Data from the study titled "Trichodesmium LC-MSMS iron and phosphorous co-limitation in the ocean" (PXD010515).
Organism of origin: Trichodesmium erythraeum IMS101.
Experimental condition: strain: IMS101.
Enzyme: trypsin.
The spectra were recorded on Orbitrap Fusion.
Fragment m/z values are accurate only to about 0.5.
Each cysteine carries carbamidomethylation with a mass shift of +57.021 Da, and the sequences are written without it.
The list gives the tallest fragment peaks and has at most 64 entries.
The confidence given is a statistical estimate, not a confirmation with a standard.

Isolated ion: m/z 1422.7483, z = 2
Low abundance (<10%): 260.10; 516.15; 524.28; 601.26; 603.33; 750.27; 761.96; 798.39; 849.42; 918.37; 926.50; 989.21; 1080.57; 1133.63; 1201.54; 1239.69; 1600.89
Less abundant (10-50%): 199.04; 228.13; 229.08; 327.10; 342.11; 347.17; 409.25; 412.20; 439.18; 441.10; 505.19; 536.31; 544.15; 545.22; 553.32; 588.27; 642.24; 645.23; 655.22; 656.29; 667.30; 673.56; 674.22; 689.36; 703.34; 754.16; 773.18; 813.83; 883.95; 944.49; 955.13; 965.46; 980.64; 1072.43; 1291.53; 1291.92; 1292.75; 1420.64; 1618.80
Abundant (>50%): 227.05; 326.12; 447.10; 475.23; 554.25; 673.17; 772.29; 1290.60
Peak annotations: y2 +IK = 260.10 | y3 +S = 347.17 | y5 +GA = 475.23 | y6 +I = 588.27 | y7 +T = 689.36 | y9 +FE = 965.46 | y10 +D = 1080.57 | y12 +PL = 1290.60 | y15 +SLK = 1618.80 | y18^2 +DLI = 980.64 | b4 = 447.10 | b5 +P = 544.15 | b6 +E = 673.17 | b7 +V = 772.29 | y15-H2O = 1600.89 | b6-H2O = 655.22 | b7-H2O = 754.16 | a5 = 516.15 | a6 = 645.23 | b5 isotope = 545.22 | b7 isotope = 773.18 | y12 isotope = 1291.53
Possible peptides: {"(-17.03)-QGYDPEVIDLISLKPLDFETIGASIK": "confident, 99%"}
Formula: C131H206N28O42; Calculated monoisotopic mass: 2843.4844 Da; Precursor mass error: -0.8 ppm; Matched intensity: 49%; Cleavages seen: 14 of 25; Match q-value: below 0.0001; Species: Trichodesmium erythraeum; Measured neutral mass: 2843.482 Da